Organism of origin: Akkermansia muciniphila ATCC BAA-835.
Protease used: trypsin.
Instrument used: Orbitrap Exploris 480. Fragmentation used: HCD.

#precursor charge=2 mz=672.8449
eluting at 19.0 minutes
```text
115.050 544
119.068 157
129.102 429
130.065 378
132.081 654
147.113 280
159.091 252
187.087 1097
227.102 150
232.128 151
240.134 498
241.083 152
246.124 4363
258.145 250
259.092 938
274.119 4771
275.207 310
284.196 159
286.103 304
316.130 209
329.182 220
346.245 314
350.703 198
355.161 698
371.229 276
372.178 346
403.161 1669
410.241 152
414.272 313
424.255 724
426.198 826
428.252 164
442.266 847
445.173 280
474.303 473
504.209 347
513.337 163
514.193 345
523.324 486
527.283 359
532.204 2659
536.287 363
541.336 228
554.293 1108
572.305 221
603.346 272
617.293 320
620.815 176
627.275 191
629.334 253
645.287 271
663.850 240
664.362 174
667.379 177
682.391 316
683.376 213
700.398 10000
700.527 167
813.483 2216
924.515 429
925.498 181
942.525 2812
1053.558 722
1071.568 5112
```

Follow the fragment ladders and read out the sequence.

The precursor m/z of 672.8449 at charge 2+ translates to a neutral mass of 1343.675 Da.

y ladder as read from the C-terminus, with water plus a proton (19.018) as the base:
y1 147.113: +128.095 = K
y2 275.207: +128.094 = K
y3 346.245: +71.038 = A
y4 474.303: +128.058 = Q
y5 603.346: +129.043 = E
y6 700.398: +97.052 = P
y7 813.483: +113.085 = L/I
y8 942.525: +129.042 = E
y9 1071.568: +129.043 = E
From the final y ion to the whole peptide (MH+): 273.11 = perhaps S + W (order unknown)

b series read N-terminus first; origin at a proton (1.007):
b2 274.119: +273.112 = perhaps S + W (order unknown)
b3 403.161: +129.042 = E
b4 532.204: +129.043 = E
b5 645.287: +113.083 = L/I

Sequence with mass gaps: <273.112>EELPEQAKK. Each L may be isoleucine.

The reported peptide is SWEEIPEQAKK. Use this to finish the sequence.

- SW: calculated 273.111, observed 273.112
The peptide's calculated mass is 1343.672 Da.

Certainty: confident, 99%
Labelled peaks: y1 = 147.113, y2 = 275.207, y3 = 346.245, y4 = 474.303, y5 = 603.346, y6 = 700.398, y6^2 = 350.703, y7 = 813.483, y8 = 942.525, y9 = 1071.568, y9^2 = 536.287, b2 = 274.119, b3 = 403.161, b4 = 532.204, b5 = 645.287, y1-H2O = 129.102, y6-H2O = 682.391, y6-NH3 = 683.376, y8-H2O = 924.515, y8-NH3 = 925.498, y9-H2O = 1053.558, y9-H2O^2 = 527.283, y10-NH3^2 = 620.815, b4-H2O = 514.193, b5-H2O = 627.275, a2 = 246.124, a4 = 504.209, a5 = 617.293, internal PE = 227.102, internal EE-H2O = 241.083, internal EE = 259.092, internal WE = 316.130, internal PEQ = 355.161, internal EEI = 372.178, internal PEQA = 426.198, internal WEE = 445.173, internal PEQAK = 554.293, immonium W = 159.091